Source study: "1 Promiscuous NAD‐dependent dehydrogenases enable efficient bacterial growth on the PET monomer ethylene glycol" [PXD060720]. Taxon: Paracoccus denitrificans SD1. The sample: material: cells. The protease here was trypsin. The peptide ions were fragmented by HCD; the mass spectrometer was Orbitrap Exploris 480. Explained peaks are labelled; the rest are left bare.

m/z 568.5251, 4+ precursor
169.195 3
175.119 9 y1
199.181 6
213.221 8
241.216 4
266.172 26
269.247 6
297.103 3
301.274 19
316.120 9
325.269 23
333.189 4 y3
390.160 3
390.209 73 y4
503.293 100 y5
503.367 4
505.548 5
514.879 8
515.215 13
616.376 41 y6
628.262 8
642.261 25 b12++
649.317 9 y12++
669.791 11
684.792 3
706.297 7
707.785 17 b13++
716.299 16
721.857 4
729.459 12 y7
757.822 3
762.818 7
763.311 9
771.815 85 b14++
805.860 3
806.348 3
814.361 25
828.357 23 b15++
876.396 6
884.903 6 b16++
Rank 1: MKDLSANDVEAAMQIILGSAR with a calcium ion in place of two protons (+37.947 Da) (unlocalised) (40%)
Precursor neutral mass: 2270.071 Da